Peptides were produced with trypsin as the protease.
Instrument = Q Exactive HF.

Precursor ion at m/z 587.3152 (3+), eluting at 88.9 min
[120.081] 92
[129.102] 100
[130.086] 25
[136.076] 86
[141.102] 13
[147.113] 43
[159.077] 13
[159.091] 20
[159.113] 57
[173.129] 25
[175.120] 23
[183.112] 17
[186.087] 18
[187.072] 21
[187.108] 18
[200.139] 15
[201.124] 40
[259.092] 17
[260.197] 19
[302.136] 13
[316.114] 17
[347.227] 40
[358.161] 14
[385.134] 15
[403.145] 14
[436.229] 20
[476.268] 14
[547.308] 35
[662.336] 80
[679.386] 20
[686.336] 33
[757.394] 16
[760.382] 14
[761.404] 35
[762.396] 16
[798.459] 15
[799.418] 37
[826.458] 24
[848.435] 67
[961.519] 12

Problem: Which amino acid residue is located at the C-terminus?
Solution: K, lysine.

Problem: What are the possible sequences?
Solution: AKEVEELLSVDAESLK
Probability correct: 99%

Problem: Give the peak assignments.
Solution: 147.113 y1, 260.197 y2, 347.227 y3, 476.268 y4, 547.308 y5, 662.336 y6, 761.404 y7, 848.435 y8, 961.519 y9, 200.139 b2, 686.336 b6, 799.418 b7, 129.102 y1-18, 130.086 y1-17, 183.112 b2-17, 302.136 internal-SVD, 316.114 internal-DAE, 358.161 internal-EVE, 403.145 internal-DAES

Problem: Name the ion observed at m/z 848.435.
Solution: The ion observed at m/z 848.435 is y8. It represents the last 8 residues (SVDAESLK), charge 1+.

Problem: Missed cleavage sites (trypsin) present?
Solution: n = 1; after K2.